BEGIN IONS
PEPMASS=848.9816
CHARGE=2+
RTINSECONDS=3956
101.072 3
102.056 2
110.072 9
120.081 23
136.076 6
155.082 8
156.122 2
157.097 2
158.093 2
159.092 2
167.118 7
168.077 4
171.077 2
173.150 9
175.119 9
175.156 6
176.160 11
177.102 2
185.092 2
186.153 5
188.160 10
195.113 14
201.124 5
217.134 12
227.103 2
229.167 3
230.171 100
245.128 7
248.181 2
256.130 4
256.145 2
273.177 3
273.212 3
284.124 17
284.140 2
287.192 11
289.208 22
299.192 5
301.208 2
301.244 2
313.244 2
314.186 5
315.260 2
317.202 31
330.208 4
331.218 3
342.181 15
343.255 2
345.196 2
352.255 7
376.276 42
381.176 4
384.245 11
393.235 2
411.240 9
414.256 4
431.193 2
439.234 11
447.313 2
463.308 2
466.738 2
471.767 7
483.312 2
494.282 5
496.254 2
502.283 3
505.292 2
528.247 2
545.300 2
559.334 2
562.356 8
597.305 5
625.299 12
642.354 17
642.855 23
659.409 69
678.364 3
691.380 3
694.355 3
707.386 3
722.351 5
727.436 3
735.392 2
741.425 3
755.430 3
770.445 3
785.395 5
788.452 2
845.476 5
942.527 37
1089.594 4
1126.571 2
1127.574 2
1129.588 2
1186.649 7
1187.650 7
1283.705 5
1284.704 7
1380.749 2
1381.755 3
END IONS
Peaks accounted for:
102.056	immonium E
120.081	immonium F
159.092	immonium W
230.171	tag ion
284.124	internal PGE
289.208	a1
317.202	b1
342.181	internal PPF
376.276	y1
381.176	internal PGEP
414.256	b2
431.193	internal FPGE
439.234	internal PPPF
471.767	y6^2
483.312	a3
496.254	internal PPFPG
528.247	internal PFPGE
545.300	y7^2
562.356	y2
625.299	internal PPFPGE
642.354	y9^2
642.855	y9^2 M+1
659.409	y3
727.436	a5
755.430	b5
770.445	y4-H2O
788.452	y4
845.476	y5
942.527	y6
1089.594	y7
1186.649	y8
1187.650	y8 M+1
1283.705	y9
1284.704	y9 M+1
1380.749	y10
1381.755	y10 M+1
Candidate peptides:
- (tmt)-SPPPFPGEPWK(tmt) (99%)
Mods: a TMT 6/10/11-plex tag on the N-terminus and a TMT 6/10/11-plex tag on K11 | Calculated monoisotopic mass: 1695.9390 Da | Matched intensity: 65% | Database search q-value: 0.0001 | Observed mass: 1695.949 Da

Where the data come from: Organism(s): Mus musculus. Recorded for this sample: material: skeletal muscle. Protease for the digest: trypsin. Which instrument? Q Exactive HF.